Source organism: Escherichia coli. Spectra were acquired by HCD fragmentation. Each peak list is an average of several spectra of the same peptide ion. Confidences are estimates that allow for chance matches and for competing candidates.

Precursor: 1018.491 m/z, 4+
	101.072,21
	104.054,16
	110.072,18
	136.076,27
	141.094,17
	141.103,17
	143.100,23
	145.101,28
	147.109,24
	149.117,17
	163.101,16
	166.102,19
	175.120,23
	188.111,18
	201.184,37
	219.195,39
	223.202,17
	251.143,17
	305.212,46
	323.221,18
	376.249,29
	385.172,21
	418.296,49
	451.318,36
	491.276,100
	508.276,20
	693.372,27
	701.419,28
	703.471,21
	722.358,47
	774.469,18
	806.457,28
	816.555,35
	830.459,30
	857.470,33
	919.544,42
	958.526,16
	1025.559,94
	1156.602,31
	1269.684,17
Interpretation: (+304.21)-ADPLEQGAGDQGLM(+15.99)FGYATN(+0.98)ETDVLMPAPITYAHR (prob. 0.85)
Modifications: an iTRAQ 8-plex tag on the N-terminus, oxidation on M14 and deamidation on N20
Chemical formula: C171[13C]7H272N45[15N]O59S2
Theoretical neutral mass: 4069.9344 Da
Backbone bonds with an ion: 10 of 34
Taxon: Escherichia coli
Annotated peaks: immonium Q (101.072) | immonium M (104.054) | immonium H (110.072) | immonium Y (136.076) | y1+ (175.120) | intact tag (305.212) | b1+ (376.249) | b2+ (491.276) | b4+ (701.419) | b5+ (830.459) | y7+ (857.470) | b6+ (958.526) | y9+ (1025.559) | y10+ (1156.602) | y11+ (1269.684)